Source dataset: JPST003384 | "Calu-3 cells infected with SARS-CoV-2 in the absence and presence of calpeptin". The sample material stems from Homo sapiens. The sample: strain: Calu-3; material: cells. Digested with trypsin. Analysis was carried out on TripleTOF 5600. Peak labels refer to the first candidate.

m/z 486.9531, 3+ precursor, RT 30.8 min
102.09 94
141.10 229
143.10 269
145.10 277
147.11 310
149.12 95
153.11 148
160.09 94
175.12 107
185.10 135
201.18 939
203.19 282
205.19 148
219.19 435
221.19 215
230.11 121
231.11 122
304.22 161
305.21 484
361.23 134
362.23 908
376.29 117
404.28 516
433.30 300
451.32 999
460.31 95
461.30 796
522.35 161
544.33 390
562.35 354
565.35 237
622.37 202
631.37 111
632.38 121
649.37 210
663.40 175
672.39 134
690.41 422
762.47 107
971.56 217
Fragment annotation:
451.32  y1
565.35  y2
622.37  y3
362.23  b1
461.30  b2
562.35  b3
690.41  b4
544.33  b3-18
672.39  b4-18
433.30  a2
230.11  int. TQ
305.21  intact tag
Best match: [iTRAQ8plex]-GVTQFGNK[iTRAQ8plex] (confidence 0.99)
Mods: an iTRAQ 8-plex tag on the N-terminus and an iTRAQ 8-plex tag on K8
Molecular formula: C51[13C]14H107N17[15N]2O18
Precursor error: -5.3 ppm
Source protein: Cleavage and polyadenylation specificity factor subunit 5 (NUDT21, O43809)
Residues: 16-23
Species: Homo sapiens